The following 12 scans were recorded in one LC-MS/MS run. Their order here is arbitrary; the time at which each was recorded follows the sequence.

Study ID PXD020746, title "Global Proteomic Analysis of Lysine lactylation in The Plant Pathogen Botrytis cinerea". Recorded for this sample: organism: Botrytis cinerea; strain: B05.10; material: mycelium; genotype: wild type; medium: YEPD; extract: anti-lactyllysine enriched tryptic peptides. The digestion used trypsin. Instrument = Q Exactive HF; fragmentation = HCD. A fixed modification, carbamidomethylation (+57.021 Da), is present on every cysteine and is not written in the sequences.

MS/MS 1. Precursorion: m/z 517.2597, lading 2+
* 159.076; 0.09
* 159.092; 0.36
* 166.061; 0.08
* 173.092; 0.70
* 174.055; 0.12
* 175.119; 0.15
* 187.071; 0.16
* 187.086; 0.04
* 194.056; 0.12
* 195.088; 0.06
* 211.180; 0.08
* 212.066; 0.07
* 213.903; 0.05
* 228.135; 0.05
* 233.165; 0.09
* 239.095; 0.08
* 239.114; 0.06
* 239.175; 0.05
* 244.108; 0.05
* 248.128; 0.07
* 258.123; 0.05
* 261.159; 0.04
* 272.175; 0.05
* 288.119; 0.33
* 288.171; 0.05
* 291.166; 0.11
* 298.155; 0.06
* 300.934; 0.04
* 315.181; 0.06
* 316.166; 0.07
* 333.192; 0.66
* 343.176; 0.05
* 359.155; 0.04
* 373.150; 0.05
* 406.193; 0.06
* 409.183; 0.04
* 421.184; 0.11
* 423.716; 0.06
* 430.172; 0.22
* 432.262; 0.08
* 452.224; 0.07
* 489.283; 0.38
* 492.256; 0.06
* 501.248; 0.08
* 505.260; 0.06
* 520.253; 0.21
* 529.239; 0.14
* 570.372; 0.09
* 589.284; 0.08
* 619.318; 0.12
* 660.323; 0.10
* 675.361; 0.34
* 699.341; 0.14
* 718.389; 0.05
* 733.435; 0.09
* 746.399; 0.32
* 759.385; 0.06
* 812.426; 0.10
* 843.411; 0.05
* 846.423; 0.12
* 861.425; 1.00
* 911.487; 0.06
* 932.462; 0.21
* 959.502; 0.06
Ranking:
  TADAWGVWK [99%]
Fragment annotation: 159.076 AD-CO internal | 159.092 imm. W | 173.092 b2 | 187.071 AD internal | 244.108 WG internal | 258.123 AW internal | 288.119 b3 | 315.181 y2-H2O | 316.166 y2-NH3 | 333.192 y2 | 343.176 WGV internal | 359.155 b4 | 373.150 DAW internal | 430.172 DAWG internal | 432.262 y3 | 489.283 y4 | 675.361 y5 | 746.399 y6 | 843.411 y7-H2O | 861.425 y7 | 932.462 y8
RT (min): 42.6

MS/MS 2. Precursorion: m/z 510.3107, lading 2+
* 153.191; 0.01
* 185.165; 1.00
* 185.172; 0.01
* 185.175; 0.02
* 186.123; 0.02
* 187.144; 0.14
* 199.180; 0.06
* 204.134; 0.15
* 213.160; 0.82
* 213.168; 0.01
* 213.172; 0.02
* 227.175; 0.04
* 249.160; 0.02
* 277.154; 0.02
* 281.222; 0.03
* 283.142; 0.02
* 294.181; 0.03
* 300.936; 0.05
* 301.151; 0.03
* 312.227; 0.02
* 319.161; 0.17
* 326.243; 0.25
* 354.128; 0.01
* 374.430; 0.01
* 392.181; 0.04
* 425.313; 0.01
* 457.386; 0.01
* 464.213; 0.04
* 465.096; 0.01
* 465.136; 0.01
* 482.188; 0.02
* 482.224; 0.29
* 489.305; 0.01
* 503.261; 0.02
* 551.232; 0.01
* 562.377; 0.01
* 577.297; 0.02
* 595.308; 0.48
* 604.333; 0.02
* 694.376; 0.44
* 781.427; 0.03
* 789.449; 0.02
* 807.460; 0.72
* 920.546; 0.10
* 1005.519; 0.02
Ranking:
  VLLVLYDGK [99%]
Fragment annotation: 185.165 a2 | 186.123 y2-H2O | 199.180 LL-CO internal | 204.134 y2 | 213.160 b2 | 227.175 LL internal | 249.160 LY-CO internal | 277.154 LY internal | 301.151 y3-H2O | 319.161 y3 | 326.243 b3 | 392.181 LYD internal | 425.313 b4 | 464.213 y4-H2O | 482.224 y4 | 489.305 LVLY internal | 577.297 y5-H2O | 595.308 y5 | 694.376 y6 | 789.449 y7-H2O | 807.460 y7 | 920.546 y8
RT (min): 47.3

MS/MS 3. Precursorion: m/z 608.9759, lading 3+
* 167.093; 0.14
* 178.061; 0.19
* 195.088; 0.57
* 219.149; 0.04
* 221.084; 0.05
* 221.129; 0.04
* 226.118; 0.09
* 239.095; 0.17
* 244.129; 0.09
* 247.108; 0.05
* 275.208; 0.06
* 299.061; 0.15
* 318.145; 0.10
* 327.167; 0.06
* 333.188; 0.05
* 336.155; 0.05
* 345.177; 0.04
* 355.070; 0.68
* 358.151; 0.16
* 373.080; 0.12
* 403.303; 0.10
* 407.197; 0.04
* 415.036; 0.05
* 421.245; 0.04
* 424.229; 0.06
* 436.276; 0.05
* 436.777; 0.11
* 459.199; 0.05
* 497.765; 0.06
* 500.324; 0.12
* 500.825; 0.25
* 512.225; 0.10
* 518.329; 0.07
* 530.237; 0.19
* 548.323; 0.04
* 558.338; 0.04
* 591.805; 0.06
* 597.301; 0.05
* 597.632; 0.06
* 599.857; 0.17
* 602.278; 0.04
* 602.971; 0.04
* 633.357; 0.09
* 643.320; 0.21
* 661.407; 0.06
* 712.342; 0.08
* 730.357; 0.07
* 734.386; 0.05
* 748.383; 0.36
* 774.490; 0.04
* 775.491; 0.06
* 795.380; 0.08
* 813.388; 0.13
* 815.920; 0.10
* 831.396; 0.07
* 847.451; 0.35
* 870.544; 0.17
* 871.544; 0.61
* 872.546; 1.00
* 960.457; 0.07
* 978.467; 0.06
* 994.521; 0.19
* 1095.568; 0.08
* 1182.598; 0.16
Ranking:
  GHYTAISTFVDDDKKK [99%]
Fragment annotation: 167.093 a2 | 195.088 b2 | 244.129 DK internal | 275.208 y2 | 318.145 YTA-H2O internal | 336.155 YTA internal | 358.151 b3 | 403.303 y3 | 407.197 b8-H2O++ | 424.229 y7++ | 459.199 b4 | 497.765 y8++ | 500.324 y4-H2O | 512.225 b5-H2O | 518.329 y4 | 530.237 b5 | 591.805 y10++ | 602.971 precursor-H2O+++ | 633.357 y5 | 643.320 b6 | 712.342 b7-H2O | 730.357 b7 | 734.386 y13++ | 748.383 y6 | 813.388 b8-H2O | 815.920 y14++ | 831.396 b8 | 847.451 y7 | 960.457 b9-H2O | 978.467 b9 | 994.521 y8 | 1095.568 y9 | 1182.598 y10
RT (min): 21.2

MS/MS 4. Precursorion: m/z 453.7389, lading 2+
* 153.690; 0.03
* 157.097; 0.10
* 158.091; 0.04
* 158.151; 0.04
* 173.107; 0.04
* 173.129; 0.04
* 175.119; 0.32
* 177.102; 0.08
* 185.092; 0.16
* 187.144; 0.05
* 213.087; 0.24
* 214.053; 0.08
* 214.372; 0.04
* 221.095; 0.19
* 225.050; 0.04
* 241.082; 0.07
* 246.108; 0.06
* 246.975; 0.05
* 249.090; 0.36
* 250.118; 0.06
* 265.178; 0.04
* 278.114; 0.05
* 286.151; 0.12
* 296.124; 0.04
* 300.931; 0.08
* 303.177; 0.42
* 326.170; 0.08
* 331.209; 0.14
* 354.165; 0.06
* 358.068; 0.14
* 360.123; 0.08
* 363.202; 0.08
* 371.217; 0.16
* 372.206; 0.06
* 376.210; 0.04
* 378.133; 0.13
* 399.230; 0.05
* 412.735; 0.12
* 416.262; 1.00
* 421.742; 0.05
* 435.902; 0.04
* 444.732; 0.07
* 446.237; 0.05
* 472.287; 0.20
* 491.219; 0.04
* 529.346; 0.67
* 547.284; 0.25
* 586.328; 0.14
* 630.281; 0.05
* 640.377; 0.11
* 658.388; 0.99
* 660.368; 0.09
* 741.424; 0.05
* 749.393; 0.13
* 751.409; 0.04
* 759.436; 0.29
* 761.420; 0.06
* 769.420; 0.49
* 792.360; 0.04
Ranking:
  M[+15.9949]TEIIQR [99%]
Fragment annotation: 158.091 y1-NH3 | 175.119 y1 | 185.092 b2-CH4SO | 221.095 a2 | 249.090 b2 | 265.178 y4++ | 286.151 y2-NH3 | 303.177 y2 | 360.123 b3-H2O | 371.217 y6-H2O++ | 378.133 b3 | 416.262 y3 | 421.742 precursor-CH4SO++ | 444.732 precursor-H2O++ | 491.219 b4 | 529.346 y4 | 640.377 y5-H2O | 658.388 y5 | 741.424 y6-H2O | 759.436 y6
RT (min): 18.4

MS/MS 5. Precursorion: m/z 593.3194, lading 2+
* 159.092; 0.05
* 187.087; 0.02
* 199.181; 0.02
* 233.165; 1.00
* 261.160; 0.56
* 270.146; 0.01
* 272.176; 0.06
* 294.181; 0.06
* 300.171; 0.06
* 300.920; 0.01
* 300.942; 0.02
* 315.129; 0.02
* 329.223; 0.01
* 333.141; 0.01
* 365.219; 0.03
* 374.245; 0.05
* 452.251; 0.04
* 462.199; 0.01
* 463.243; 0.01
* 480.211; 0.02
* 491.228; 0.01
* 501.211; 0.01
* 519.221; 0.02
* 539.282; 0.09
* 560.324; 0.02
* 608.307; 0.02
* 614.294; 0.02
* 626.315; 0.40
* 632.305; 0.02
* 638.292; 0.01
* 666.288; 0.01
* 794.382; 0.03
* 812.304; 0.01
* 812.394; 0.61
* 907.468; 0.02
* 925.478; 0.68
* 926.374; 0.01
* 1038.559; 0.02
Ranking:
  FIIWSSSAFK [99%]
Fragment annotation: 159.092 imm. W | 233.165 a2 | 261.160 b2 | 270.146 y5++ | 272.176 IW-CO internal | 294.181 y2 | 300.171 IW internal | 333.141 SSSA internal | 365.219 y3 | 374.245 b3 | 452.251 y4 | 463.243 y8++ | 539.282 y5 | 560.324 b4 | 608.307 y6-H2O | 626.315 y6 | 794.382 y7-H2O | 812.394 y7 | 907.468 y8-H2O | 925.478 y8 | 1038.559 y9
RT (min): 53.2

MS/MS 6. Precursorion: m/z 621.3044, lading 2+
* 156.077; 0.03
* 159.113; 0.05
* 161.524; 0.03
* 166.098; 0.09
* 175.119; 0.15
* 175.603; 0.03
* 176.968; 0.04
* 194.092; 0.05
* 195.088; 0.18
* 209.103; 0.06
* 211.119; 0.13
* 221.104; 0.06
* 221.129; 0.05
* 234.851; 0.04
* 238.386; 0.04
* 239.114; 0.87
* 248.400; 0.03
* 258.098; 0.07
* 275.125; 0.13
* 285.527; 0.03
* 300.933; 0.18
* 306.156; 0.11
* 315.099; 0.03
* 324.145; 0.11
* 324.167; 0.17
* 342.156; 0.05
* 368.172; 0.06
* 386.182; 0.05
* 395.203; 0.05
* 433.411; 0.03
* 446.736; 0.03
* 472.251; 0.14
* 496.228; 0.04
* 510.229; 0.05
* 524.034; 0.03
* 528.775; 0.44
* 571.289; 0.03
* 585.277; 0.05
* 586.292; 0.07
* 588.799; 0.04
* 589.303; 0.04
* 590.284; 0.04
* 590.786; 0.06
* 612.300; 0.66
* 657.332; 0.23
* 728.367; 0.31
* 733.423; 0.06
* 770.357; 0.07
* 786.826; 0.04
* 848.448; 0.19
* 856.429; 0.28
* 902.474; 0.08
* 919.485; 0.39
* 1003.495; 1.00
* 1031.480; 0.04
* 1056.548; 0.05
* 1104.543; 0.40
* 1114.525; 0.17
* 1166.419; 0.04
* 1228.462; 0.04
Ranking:
  HTFQAANPAER [99%]
Fragment annotation: 175.119 y1 | 211.119 a2 | 221.104 b2-H2O | 239.114 b2 | 368.172 b3-H2O | 386.182 b3 | 472.251 y4 | 496.228 b4-H2O | 585.277 b5 | 586.292 y5 | 612.300 precursor-H2O++ | 657.332 y6 | 728.367 y7 | 770.357 b7 | 856.429 y8 | 1003.495 y9 | 1104.543 y10
RT (min): 14.2

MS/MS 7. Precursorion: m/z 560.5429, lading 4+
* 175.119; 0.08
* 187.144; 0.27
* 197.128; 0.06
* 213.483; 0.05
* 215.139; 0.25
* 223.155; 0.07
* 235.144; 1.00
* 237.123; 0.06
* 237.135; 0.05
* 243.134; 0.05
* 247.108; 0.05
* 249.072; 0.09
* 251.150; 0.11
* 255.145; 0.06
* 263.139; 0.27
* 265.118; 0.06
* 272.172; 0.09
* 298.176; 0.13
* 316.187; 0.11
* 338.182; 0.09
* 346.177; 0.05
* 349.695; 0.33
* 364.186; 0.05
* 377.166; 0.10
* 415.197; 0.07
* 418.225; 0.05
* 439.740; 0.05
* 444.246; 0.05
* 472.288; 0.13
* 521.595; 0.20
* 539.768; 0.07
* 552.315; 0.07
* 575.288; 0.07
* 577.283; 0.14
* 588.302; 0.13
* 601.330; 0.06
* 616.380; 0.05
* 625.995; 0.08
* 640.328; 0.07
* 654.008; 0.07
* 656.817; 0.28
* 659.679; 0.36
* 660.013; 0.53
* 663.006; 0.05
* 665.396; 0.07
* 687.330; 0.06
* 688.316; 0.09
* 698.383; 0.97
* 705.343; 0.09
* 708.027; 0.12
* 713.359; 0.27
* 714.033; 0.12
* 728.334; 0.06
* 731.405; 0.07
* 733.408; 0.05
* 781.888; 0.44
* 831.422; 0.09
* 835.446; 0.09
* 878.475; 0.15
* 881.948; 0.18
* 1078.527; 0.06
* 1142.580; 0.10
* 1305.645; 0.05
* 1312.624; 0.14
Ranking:
  VYTLTVHLYANEHPESIPR [99%]
Fragment annotation: 175.119 y1 | 187.144 TL-CO internal | 197.128 TL-H2O internal | 215.139 TL internal | 223.155 HL-CO internal | 235.144 a2 | 237.123 YT-CO internal | 237.135 VH internal | 247.108 YT-H2O internal | 251.150 HL internal | 255.145 y2-NH3 | 263.139 b2 | 265.118 YT internal | 272.172 y2 | 298.176 SIP internal | 316.187 TLT internal | 338.182 TVH internal | 346.177 b3-H2O | 349.695 y6++ | 364.186 b3 | 418.225 y7++ | 472.288 y4 | 521.595 y13+++ | 539.768 y9++ | 575.288 y10++ | 588.302 y15+++ | 601.330 y5 | 625.995 y16+++ | 656.817 y11++ | 659.679 y17+++ | 660.013 y17+++ 13C | 698.383 y6 | 713.359 y12++ | 714.033 y18+++ | 781.888 y13++ | 831.422 y14++ | 835.446 y7 | 881.948 y15++ | 1078.527 y9 | 1312.624 y11
RT (min): 38.1

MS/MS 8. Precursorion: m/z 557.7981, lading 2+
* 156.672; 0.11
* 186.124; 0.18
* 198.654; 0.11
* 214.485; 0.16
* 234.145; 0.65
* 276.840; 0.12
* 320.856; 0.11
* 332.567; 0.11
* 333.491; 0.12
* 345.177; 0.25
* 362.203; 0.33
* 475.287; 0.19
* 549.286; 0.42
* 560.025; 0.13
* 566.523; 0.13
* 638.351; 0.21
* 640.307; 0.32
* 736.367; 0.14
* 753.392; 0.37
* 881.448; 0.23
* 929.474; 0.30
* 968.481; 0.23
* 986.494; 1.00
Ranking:
  KGGSFYLQSK [99%]
Fragment annotation: 186.124 b2 | 234.145 y2 | 345.177 y3-NH3 | 362.203 y3 | 475.287 y4 | 549.286 precursor-NH3++ | 638.351 y5 | 640.307 b6 | 736.367 b7-NH3 | 753.392 b7 | 881.448 b8 | 929.474 y8 | 968.481 b9 | 986.494 y9
RT (min): 17.1

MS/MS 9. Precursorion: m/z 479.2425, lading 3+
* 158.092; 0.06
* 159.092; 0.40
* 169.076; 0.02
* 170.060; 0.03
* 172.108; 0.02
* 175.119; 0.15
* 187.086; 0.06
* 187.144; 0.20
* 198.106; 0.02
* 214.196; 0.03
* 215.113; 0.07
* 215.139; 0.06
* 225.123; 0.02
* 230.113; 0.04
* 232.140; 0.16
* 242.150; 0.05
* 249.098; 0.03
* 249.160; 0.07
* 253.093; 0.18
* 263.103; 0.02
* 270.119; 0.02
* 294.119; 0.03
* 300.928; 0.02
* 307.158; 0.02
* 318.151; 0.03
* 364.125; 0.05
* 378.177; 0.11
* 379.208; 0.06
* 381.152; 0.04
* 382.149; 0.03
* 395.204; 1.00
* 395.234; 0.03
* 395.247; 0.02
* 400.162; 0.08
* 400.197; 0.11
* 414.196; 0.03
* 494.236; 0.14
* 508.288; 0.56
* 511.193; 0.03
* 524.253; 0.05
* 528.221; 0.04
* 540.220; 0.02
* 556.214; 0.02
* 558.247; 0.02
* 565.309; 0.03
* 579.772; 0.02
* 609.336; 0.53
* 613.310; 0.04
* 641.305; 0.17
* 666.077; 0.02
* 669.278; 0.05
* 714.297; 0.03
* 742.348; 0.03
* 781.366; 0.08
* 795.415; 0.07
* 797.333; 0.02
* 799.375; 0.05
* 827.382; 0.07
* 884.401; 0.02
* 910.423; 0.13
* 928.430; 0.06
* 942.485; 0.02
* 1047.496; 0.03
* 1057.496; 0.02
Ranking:
  IQHDFWTIYGR [99%]
Fragment annotation: 158.092 y1-NH3 | 159.092 imm. W | 175.119 y1 | 187.144 TI-CO internal | 198.106 y3++ | 215.113 y2-NH3 | 215.139 TI internal | 225.123 b2-NH3 | 232.140 y2 | 242.150 b2 | 253.093 HD internal | 263.103 DF internal | 378.177 y3-NH3 | 379.208 b3 | 381.152 QHD internal | 395.204 y3 | 400.162 HDF internal | 414.196 b6++ | 494.236 b4 | 508.288 y4 | 528.221 QHDF internal | 609.336 y5 | 613.310 a5 | 641.305 b5 | 795.415 y6 | 827.382 b6 | 910.423 b7-H2O | 928.430 b7 | 942.485 y7
RT (min): 41.8

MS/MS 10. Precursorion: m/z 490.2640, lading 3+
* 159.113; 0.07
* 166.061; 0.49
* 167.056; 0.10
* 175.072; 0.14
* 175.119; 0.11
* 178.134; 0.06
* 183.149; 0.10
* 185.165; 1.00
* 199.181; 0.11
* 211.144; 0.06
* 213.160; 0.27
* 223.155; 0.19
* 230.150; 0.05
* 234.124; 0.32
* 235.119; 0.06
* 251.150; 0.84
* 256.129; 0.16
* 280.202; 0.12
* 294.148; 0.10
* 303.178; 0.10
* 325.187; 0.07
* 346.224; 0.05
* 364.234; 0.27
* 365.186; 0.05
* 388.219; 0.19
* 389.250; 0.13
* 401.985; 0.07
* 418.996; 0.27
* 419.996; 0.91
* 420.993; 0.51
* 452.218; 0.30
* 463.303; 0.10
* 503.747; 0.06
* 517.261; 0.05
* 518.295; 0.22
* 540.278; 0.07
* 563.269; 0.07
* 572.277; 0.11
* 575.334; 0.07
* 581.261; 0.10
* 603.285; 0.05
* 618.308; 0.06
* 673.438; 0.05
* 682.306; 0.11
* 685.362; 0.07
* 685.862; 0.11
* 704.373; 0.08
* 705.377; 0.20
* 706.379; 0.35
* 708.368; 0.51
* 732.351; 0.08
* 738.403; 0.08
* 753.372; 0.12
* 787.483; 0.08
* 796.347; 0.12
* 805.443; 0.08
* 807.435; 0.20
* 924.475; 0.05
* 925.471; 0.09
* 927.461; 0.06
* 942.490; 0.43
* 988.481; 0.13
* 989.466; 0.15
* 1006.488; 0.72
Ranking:
  VIIHPLNTESAM[+15.9949]K [99%]
Fragment annotation: 185.165 a2 | 213.160 b2 | 230.150 y2-CH4SO | 294.148 y2 | 325.187 PLN internal | 364.234 IIH internal | 365.186 y3 | 388.219 y4-CH4SO | 452.218 y4 | 463.303 b4 | 503.747 y9++ | 517.261 y5-CH4SO | 540.278 y10-CH4SO++ | 563.269 y10-H2O++ | 572.277 y10++ | 581.261 y5 | 618.308 y6-CH4SO | 673.438 b6 | 682.306 y6 | 685.362 y12++ | 685.862 y12++ 13C | 732.351 y7-CH4SO | 787.483 b7 | 796.347 y7 | 942.490 y9-CH4SO | 988.481 y9-H2O | 989.466 y9-NH3 | 1006.488 y9
RT (min): 28.9

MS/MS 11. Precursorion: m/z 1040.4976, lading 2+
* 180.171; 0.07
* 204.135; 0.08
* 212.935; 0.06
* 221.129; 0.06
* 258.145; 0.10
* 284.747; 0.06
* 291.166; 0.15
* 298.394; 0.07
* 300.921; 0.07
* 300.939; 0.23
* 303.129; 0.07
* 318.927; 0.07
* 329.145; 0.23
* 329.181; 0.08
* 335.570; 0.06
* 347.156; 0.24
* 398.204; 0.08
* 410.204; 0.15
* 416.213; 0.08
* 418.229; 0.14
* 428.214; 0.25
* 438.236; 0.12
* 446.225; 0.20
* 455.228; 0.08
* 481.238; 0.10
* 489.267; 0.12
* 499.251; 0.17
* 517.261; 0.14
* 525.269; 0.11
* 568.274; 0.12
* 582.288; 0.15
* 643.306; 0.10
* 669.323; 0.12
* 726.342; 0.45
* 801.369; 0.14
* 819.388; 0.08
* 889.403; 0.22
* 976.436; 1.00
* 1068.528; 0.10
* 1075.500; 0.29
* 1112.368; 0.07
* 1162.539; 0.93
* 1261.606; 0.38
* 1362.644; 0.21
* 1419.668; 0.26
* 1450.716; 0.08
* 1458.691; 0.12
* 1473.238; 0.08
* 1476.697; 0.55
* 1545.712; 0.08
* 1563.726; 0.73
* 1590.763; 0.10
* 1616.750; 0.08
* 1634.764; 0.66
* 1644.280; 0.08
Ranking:
  TSTGVASGGTVSVSYGSGSFSGK [99%]
Fragment annotation: 204.135 y2 | 258.145 TGV internal | 291.166 y3 | 303.129 SGGT internal | 329.145 b4-H2O | 329.181 TGVA internal | 347.156 b4 | 418.229 a5 | 428.214 b5-H2O | 438.236 y4 | 446.225 b5 | 489.267 a6 | 499.251 b6-H2O | 517.261 b6 | 525.269 y5 | 582.288 y6 | 643.306 b8-H2O | 669.323 y7 | 726.342 y8 | 801.369 b10-H2O | 819.388 b10 | 889.403 y9 | 976.436 y10 | 1075.500 y11 | 1162.539 y12 | 1261.606 y13 | 1362.644 y14 | 1419.668 y15 | 1458.691 y16-H2O | 1476.697 y16 | 1545.712 y17-H2O | 1563.726 y17 | 1616.750 y18-H2O | 1634.764 y18
RT (min): 36.5

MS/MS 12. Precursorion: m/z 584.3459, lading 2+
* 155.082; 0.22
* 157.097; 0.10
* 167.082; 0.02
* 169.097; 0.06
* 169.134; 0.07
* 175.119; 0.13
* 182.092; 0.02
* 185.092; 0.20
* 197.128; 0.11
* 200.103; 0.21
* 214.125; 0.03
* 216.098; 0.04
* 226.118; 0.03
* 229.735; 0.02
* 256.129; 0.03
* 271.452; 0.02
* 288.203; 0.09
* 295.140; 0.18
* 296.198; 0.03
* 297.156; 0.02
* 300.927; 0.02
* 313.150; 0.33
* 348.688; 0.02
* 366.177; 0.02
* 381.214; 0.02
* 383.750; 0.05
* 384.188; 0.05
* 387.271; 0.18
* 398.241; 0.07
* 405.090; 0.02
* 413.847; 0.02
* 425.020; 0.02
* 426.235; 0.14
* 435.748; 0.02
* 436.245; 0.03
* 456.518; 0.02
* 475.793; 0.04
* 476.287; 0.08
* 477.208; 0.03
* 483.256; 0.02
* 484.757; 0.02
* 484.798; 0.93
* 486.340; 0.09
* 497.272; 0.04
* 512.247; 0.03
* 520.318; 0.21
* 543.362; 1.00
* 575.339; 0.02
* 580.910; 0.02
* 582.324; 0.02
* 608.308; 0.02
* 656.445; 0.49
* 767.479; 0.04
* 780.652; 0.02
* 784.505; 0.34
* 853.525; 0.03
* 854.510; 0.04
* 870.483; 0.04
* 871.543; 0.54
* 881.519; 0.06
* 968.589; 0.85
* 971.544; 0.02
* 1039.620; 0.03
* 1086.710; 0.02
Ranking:
  GAAPSQIGVVLR [99%]
Fragment annotation: 157.097 GV internal | 167.082 PS-H2O internal | 169.097 AP internal | 175.119 y1 | 182.092 b3-H2O | 185.092 PS internal | 200.103 b3 | 216.098 SQ internal | 256.129 APS internal | 288.203 y2 | 295.140 PSQ-H2O internal | 297.156 b4 | 313.150 PSQ internal | 366.177 b5-H2O | 384.188 b5 | 387.271 y3 | 398.241 QIGV internal | 426.235 PSQI internal | 475.793 y9-H2O++ | 476.287 y9-NH3++ | 483.256 PSQIG internal | 484.798 y9++ | 486.340 y4 | 512.247 b6 | 520.318 y10++ | 543.362 y5 | 575.339 precursor-H2O++ | 582.324 PSQIGV internal | 608.308 b7-NH3 | 656.445 y6 | 767.479 y7-NH3 | 784.505 y7 | 853.525 y8-H2O | 854.510 y8-NH3 | 871.543 y8 | 968.589 y9 | 1039.620 y10
RT (min): 36.7